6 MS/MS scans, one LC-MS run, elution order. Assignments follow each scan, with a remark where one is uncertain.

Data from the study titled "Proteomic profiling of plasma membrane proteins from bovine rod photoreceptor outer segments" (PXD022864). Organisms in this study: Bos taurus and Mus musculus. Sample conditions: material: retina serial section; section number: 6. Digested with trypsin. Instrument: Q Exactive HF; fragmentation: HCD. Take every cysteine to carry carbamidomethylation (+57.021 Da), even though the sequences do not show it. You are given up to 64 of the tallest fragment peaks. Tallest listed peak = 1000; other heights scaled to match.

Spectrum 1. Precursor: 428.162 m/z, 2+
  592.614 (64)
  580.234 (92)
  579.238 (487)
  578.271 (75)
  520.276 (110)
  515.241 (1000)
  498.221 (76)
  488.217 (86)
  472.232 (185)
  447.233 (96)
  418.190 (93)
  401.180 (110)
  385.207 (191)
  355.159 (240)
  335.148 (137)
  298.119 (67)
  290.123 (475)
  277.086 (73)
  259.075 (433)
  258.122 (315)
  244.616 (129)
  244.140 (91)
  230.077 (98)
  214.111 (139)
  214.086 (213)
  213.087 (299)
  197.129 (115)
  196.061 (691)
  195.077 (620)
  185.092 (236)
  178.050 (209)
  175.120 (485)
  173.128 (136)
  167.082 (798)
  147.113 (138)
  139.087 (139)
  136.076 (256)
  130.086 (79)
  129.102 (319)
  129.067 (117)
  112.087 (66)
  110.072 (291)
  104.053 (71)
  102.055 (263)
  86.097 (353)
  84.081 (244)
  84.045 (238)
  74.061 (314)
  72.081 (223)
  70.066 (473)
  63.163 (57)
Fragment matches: -
Call: unknown

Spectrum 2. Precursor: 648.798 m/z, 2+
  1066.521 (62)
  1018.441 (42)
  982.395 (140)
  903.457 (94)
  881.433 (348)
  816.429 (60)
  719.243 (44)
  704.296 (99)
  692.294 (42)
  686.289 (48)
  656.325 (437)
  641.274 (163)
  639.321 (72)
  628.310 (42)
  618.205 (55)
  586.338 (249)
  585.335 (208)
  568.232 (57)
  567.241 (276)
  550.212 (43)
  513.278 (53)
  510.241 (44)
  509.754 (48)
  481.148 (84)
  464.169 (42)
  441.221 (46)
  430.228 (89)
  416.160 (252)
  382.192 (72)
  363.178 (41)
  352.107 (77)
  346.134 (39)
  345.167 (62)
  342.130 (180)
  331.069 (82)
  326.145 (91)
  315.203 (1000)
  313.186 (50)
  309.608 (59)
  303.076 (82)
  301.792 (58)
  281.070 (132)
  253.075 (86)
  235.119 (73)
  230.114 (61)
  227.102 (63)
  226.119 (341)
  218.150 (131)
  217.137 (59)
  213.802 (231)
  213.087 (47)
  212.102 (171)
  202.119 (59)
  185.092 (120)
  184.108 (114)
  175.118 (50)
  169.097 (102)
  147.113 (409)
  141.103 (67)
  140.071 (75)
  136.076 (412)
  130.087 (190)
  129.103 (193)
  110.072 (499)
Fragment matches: -
Call: no peptide assigned

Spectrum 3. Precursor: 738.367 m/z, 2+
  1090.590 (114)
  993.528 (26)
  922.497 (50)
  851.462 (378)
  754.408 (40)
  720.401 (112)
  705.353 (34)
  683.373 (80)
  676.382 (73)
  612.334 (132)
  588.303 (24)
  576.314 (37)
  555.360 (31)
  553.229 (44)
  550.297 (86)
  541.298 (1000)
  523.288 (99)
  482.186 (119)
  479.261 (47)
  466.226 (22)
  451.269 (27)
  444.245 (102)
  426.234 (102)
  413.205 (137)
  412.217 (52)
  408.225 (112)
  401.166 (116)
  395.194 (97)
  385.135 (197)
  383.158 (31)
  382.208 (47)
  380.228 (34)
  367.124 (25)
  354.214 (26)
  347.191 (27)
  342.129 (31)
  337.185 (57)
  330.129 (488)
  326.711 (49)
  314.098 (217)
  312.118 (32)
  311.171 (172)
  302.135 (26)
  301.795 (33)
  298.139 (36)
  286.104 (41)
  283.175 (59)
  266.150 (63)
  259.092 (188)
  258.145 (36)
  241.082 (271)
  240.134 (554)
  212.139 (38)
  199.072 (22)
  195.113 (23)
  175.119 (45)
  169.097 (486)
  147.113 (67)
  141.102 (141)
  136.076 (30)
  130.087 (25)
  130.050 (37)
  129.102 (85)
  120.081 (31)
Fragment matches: -
Call: none found

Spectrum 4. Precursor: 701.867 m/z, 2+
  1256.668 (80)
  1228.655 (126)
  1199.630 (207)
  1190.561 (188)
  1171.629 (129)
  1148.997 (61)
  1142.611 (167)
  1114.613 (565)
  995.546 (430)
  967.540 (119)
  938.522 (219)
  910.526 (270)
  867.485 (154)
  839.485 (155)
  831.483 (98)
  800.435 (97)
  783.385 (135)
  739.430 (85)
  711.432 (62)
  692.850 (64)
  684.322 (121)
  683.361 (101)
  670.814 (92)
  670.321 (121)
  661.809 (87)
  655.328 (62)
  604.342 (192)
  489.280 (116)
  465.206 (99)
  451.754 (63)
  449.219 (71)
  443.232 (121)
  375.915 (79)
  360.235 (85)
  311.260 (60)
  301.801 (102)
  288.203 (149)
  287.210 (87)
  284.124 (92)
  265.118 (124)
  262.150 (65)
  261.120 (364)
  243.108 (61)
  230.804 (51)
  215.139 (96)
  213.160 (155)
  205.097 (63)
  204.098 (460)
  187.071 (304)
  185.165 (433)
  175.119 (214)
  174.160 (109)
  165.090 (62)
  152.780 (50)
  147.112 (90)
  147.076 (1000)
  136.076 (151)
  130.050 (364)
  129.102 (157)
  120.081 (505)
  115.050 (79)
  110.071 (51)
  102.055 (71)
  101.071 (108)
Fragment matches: -
Call: unidentified

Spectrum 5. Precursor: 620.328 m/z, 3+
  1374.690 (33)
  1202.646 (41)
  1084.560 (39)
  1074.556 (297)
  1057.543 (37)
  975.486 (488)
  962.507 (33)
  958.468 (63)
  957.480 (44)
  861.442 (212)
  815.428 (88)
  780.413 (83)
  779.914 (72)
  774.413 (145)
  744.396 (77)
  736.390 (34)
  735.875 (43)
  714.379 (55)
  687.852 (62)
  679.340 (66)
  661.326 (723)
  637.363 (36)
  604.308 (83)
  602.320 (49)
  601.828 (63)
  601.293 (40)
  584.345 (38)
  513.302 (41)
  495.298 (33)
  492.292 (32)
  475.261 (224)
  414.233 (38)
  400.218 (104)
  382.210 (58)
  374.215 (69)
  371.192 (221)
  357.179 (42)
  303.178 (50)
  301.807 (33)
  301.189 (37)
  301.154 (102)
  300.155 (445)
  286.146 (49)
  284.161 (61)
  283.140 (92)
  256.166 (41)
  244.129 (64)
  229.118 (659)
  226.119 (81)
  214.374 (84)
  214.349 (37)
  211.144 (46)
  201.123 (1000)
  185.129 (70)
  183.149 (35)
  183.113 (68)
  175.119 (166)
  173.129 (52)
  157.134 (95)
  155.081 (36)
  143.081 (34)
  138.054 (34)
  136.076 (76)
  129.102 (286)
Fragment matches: -
Call: unknown

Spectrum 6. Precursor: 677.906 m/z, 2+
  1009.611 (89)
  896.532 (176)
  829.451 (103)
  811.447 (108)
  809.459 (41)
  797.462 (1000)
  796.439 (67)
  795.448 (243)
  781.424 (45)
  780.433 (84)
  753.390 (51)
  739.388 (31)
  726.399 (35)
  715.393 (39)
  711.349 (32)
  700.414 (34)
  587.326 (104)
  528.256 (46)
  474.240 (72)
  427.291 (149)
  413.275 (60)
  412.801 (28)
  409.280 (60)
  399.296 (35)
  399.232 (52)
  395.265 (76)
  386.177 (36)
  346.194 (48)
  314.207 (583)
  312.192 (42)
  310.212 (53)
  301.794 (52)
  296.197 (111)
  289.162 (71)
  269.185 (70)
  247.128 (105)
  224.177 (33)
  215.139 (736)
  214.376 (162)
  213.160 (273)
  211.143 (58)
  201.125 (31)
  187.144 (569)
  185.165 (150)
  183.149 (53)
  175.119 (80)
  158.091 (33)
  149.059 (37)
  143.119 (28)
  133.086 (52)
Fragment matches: -
Call: no confident match